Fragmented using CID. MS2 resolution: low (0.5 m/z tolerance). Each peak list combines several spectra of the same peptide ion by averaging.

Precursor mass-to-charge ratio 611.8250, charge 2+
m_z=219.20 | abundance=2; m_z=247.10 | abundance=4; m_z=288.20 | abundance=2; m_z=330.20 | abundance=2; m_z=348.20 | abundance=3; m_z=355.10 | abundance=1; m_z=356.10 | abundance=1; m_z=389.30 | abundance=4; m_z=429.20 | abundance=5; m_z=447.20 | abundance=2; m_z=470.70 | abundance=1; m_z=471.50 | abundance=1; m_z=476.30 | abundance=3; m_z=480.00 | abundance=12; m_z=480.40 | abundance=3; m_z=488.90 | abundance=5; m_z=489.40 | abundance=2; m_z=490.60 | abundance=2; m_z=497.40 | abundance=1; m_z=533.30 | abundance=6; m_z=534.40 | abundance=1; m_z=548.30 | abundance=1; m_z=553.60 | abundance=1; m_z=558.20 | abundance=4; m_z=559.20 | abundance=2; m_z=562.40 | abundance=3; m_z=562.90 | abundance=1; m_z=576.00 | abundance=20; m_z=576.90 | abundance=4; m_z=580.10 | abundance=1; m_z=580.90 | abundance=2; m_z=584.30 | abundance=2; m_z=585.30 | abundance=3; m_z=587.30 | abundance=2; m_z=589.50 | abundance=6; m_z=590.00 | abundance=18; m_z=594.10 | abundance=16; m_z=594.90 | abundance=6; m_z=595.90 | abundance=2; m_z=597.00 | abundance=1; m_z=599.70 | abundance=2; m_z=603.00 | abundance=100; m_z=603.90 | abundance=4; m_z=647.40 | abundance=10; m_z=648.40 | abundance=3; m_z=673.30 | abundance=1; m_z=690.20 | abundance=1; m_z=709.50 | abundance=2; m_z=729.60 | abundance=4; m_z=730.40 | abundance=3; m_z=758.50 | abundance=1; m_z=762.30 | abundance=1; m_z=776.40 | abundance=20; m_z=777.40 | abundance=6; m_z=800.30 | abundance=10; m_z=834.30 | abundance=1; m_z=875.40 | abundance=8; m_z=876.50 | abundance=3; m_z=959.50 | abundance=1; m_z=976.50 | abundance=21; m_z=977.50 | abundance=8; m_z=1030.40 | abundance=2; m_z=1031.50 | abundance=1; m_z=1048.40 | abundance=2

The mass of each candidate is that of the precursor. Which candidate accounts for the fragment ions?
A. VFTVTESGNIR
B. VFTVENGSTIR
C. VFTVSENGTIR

Candidate B. Matched b and y fragment ions: 11 for A, 17 for B and 14 for C.

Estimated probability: 0.99
Ion assignments: 288.20: y2, 389.30: y3, 476.30: y4, 533.30: y5, 647.40: y6, 776.40: y7, 875.40: y8, 976.50: y9, 488.90: y9^2, 562.40: y10^2, 247.10: b2, 348.20: b3, 480.00: y9-18^2, 330.20: b3-18, 429.20: b4-18, 558.20: b5-18, 219.20: a2, 603.00: precursor-18^2, 534.40: y5+i, 648.40: y6+i, 777.40: y7+i, 876.50: y8+i, 977.50: y9+i